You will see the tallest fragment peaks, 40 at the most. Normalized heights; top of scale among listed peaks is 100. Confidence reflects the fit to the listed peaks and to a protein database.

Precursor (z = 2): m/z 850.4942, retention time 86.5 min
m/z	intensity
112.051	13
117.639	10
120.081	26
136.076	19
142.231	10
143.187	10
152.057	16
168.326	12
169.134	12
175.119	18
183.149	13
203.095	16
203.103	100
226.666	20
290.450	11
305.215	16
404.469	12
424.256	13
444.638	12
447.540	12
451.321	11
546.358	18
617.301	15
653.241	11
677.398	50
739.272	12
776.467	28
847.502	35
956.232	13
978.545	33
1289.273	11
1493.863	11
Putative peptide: (+304.21)-QLMVAMPLLPVPS 0.99
Modifications: a TMTpro tag on the N-terminus; Error: +0.1 ppm; Matched intensity: 45%; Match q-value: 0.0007; Residues the ladder does not order: Q1-L2, P7-V11, P12-S13
Fragment ions: y2 at 203.103, whole tag at 305.215, b2 at 546.358, b3 at 677.398, b4 at 776.467, b5 at 847.502, b6 at 978.545

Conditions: In terms of species, the sample is from Homo sapiens. Sample details: strain: LNCaP; material: nuclear lysate. The peptides come from proteins digested with trypsin. Mass spectrometer: Orbitrap Exploris 480. Fragmentation method: HCD.